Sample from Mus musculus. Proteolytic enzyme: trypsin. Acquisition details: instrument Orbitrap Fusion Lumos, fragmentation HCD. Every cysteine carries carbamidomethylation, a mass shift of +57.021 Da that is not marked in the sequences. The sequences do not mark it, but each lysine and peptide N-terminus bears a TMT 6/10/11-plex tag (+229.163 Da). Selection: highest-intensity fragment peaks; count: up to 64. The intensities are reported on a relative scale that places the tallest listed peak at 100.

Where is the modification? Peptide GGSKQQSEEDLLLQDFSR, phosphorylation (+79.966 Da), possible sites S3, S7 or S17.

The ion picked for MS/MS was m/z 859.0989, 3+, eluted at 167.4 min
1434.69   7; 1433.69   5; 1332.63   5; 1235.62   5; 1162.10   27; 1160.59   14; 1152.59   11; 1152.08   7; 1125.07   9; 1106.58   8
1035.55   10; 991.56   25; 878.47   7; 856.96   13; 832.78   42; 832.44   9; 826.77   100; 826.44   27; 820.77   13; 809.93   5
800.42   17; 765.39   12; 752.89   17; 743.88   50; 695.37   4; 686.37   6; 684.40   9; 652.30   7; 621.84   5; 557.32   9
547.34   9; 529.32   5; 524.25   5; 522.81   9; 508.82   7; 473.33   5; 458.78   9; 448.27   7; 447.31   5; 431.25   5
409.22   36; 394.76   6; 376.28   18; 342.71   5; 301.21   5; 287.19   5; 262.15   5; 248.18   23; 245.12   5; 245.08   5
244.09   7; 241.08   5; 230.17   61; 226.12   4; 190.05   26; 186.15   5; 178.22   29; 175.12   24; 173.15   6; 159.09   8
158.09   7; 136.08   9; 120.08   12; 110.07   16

b4 2+ at 394.76, b5 2+ at 458.78 and b6 2+ at 522.81 will fit S7 but will not fit S3. Ion(s) y3 at 409.22, y6 at 765.39 and y8 at 991.56: match for S7, no match for S17. The modification resides on S7; written in full, GGSKQQS[Phospho]EEDLLLQDFSR.

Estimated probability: 0.99
Fragment matches: [(120.08, "F immonium"), (158.09, "y1-NH3"), (175.12, "y1"), (230.17, "intact tag"), (245.12, "y2-NH3"), (262.15, "y2"), (287.19, "b1"), (394.76, "b4 2+"), (409.22, "y3"), (431.25, "b3"), (458.78, "b5 2+"), (522.81, "b6 2+"), (524.25, "y4"), (557.32, "b7-H3PO4 2+"), (621.84, "b8-H3PO4 2+"), (652.30, "y5"), (686.37, "b9-H3PO4 2+"), (743.88, "b10-H3PO4 2+"), (765.39, "y6"), (800.42, "b11-H3PO4 2+"), (826.44, "p-H3PO4 3+"), (856.96, "b12-H3PO4 2+"), (878.47, "y7"), (991.56, "y8"), (1106.58, "y9"), (1235.62, "y10"), (1433.69, "y12-H3PO4"), (1434.69, "y12-H3PO4 13C")]